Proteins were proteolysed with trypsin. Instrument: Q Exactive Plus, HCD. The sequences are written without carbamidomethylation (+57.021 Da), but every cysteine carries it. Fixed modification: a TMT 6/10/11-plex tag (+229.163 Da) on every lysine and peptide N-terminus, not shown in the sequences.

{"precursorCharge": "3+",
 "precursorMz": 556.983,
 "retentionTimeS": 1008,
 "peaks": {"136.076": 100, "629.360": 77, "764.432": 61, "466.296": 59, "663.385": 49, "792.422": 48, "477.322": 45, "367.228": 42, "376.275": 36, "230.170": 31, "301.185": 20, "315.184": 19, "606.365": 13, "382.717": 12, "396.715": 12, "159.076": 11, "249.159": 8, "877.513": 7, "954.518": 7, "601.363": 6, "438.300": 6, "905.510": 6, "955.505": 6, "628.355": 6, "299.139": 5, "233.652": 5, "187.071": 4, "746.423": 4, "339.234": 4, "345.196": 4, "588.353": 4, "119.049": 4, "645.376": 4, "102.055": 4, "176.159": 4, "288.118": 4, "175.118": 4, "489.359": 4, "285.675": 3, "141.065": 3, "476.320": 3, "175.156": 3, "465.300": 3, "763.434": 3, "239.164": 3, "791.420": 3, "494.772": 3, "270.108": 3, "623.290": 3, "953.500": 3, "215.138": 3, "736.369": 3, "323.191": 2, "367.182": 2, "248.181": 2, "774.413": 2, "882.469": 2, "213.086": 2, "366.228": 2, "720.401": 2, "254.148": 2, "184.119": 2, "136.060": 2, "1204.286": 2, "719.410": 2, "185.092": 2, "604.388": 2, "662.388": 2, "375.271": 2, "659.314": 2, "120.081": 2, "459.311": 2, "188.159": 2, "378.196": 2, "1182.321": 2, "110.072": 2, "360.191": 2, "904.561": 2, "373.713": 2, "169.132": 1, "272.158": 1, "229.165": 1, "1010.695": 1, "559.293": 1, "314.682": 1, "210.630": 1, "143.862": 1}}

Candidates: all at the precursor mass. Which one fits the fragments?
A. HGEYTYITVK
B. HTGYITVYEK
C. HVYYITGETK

Candidate C, HVYYITGETK.

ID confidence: near certain, 99%
Identified fragments:
imm(Y)	136.076
b3	629.360
y5	764.432
b2	466.296
y4	663.385
b4	792.422
y2	477.322
b1	367.228
y1	376.275
cleaved tag	230.170
b3(2+)	315.184
y3	606.365
y5(2+)	382.717
b4(2+)	396.715
int(TG)	159.076
y6	877.513
a3	601.363
a2	438.300
b5	905.510
b2(2+)	233.652
int(GE)	187.071
y5-H2O	746.423
a1	339.234
y3-H2O	588.353
y4-H2O	645.376
imm(E)	102.055
int(TGE)	288.118
int(TG-H2O)	141.065
y2(2+)	239.164
b6-H2O(2+)	494.772
int(TGE-H2O)	270.108
int(IT)	215.138
y4-H2O(2+)	323.191
b4-H2O	774.413
int(ITG-H2O)	254.148
b1(2+)	184.119
y2-H2O	459.311
imm(H)	110.072
y5-H2O(2+)	373.713
int(ITG)	272.158